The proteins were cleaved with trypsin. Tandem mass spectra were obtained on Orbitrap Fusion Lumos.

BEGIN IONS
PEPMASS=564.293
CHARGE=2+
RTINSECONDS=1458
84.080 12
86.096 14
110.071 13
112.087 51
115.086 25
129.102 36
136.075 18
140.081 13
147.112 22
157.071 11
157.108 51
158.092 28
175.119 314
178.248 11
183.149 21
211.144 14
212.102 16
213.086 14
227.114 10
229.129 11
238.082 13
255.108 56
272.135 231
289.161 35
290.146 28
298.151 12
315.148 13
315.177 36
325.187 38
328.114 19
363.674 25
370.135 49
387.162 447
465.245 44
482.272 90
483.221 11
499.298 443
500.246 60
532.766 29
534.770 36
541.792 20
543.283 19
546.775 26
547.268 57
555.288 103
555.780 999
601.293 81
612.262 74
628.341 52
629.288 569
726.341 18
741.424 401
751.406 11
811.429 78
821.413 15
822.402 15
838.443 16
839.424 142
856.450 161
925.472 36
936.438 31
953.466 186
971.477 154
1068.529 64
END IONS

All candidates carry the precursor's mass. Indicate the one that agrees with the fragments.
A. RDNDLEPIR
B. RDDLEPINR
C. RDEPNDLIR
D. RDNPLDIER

Answer: B
In terms of matched b and y ions, the counts are 5 for A, 16 for B, 6 for C and 5 for D.

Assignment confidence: 99%
Explained peaks: 86.096 (immonium L/I), 112.087 (immonium R-NH3), 157.108 (y1-H2O), 158.092 (y1-NH3), 175.119 (y1), 183.149 (PI-CO internal), 211.144 (PI internal), 255.108 (b2-NH3), 272.135 (b2), 289.161 (y2), 315.148 (b5++), 325.187 (PIN internal), 363.674 (b6++), 370.135 (b3-NH3), 387.162 (b3), 482.272 (y4-NH3), 483.221 (b4-NH3), 499.298 (y4), 500.246 (b4), 555.288 (precursor-H2O++), 555.780 (precursor-NH3++), 601.293 (a5), 612.262 (b5-NH3), 628.341 (y5), 629.288 (b5), 726.341 (b6), 741.424 (y6), 811.429 (a7), 821.413 (b7-H2O), 822.402 (b7-NH3), 838.443 (y7-H2O), 839.424 (b7), 856.450 (y7), 925.472 (a8), 936.438 (b8-NH3), 953.466 (b8), 971.477 (y8)